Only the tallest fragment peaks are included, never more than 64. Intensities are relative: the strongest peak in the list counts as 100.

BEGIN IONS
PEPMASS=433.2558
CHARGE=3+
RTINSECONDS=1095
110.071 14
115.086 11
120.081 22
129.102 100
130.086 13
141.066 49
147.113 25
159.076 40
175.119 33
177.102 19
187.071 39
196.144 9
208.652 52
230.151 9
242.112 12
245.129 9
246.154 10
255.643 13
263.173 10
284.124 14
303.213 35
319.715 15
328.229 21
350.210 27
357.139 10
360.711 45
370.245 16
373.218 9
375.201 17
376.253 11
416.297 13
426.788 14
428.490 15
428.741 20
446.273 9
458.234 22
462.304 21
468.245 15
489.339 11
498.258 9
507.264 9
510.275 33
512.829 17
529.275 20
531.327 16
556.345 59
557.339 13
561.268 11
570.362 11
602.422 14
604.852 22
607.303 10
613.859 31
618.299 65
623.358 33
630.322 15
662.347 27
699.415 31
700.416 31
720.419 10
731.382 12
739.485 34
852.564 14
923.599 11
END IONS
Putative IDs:
* ADSTALHLLTKK (0.99)
Chemical formula: C57H100N16O18; Calculated monoisotopic mass: 1296.7402 Da; Mass error: +4.2 ppm; Bond coverage: 10 of 11; Protein: site-specific DNA-methyltransferase (adenine-specific) (Amuc_1915, B2UNL2); Protein positions: 746-757; Neutral mass: 1296.746 Da; Order taken from the database: T10-K11
Fragment assignments: {"147.113": "y1+", "376.253": "y3+", "489.339": "y4+", "602.422": "y5+", "739.485": "y6+", "370.245": "y6++", "852.564": "y7+", "426.788": "y7++", "923.599": "y8+", "462.304": "y8++", "512.829": "y9++", "556.345": "y10++", "613.859": "y11++", "187.071": "b2+", "129.102": "y1-H2O+", "130.086": "y1-NH3+", "604.852": "y11-H2O++", "357.139": "b4-H2O+", "159.076": "a2+", "110.071": "imm(H)"}
Likely also present: KAKEILGWEAR/3 at m/z 434.25, with y1+ 175.119, y2+ 246.154, y3+ 375.201, b5+ 570.362, y5+ 618.299, y6+ 731.382

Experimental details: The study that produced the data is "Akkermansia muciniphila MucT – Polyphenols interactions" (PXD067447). The sample under study is from Akkermansia muciniphila ATCC BAA-835. The sample: strain: MucT (ATCC BAA-835); material: cells; medium: basal medium; treatment: vehicle control; time: 21 h. The protease here was trypsin. These are HCD spectra acquired on Orbitrap Exploris 480.